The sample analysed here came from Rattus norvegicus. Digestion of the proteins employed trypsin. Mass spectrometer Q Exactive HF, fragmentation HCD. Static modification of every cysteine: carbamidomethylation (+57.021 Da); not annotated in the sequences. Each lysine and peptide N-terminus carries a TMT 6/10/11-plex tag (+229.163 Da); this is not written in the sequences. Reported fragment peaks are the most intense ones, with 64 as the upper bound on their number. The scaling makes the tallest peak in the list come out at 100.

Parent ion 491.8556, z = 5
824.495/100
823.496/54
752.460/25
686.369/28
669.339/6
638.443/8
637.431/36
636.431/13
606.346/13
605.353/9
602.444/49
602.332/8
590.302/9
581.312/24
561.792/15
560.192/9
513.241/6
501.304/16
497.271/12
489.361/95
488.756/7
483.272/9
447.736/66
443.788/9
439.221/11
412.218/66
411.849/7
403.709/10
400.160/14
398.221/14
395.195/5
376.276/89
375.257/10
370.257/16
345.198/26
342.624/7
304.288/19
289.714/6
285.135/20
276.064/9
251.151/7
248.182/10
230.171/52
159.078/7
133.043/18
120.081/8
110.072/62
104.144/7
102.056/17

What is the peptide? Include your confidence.
QQAEHAVEGDCDFHILK 0.99

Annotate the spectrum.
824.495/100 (unknown)
823.496/54 (unknown)
752.460/25 (unknown)
686.369/28 (b4)
669.339/6 (b4-NH3)
638.443/8 (unknown)
637.431/36 (unknown)
636.431/13 (unknown)
606.346/13 (unknown)
605.353/9 (unknown)
602.444/49 (y3)
602.332/8 (unknown)
590.302/9 (b9^2)
581.312/24 (unknown)
561.792/15 (b8^2)
560.192/9 (CDFH internal)
513.241/6 (unknown)
501.304/16 (y6^2)
497.271/12 (b7^2)
489.361/95 (y2)
488.756/7 (b7-NH3^2)
483.272/9 (unknown)
447.736/66 (b6^2)
443.788/9 (y5^2)
439.221/11 (b6-NH3^2)
412.218/66 (b5^2)
411.849/7 (unknown)
403.709/10 (b5-NH3^2)
400.160/14 (DFH internal)
398.221/14 (FHI internal)
395.195/5 (unknown)
376.276/89 (y1)
375.257/10 (unknown)
370.257/16 (y4^2)
345.198/26 (unknown)
342.624/7 (unknown)
304.288/19 (unknown)
289.714/6 (unknown)
285.135/20 (FH internal)
276.064/9 (DC internal)
251.151/7 (HI internal)
248.182/10 (unknown)
230.171/52 (intact tag)
159.078/7 (unknown)
133.043/18 (immonium C(cam))
120.081/8 (immonium F)
110.072/62 (immonium H)
104.144/7 (unknown)
102.056/17 (immonium E)